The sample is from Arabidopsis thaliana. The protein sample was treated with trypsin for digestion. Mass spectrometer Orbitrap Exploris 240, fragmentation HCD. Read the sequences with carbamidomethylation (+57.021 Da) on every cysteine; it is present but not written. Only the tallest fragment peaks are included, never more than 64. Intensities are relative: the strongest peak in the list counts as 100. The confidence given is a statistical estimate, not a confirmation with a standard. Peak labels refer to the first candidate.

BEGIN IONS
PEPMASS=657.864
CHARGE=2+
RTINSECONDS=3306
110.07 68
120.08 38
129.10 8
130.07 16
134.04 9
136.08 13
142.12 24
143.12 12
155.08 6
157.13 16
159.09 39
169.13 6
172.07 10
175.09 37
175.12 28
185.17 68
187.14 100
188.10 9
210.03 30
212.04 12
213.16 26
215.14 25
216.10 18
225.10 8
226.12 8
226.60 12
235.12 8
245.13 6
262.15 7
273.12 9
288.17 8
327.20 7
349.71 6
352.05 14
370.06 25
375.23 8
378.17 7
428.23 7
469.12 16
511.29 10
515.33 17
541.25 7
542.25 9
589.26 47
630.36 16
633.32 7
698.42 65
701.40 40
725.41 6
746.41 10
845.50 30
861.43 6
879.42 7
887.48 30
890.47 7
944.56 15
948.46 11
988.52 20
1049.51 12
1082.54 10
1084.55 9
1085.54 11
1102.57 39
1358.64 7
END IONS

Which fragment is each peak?
| m/z | ion |
|---|---|
| 175.12 | y(1) |
| 515.33 | y(4) |
| 630.36 | y(5) |
| 701.40 | y(6) |
| 887.48 | y(7) |
| 988.52 | y(8) |
| 1102.57 | y(9) |
| 213.16 | b(2) |
| 327.20 | b(3) |
| 1084.55 | y(9)-H2O |
| 1085.54 | y(9)-NH3 |
| 185.17 | a(2) |
| 159.09 | imm W |

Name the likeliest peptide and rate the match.
VINTWADIINR (very high)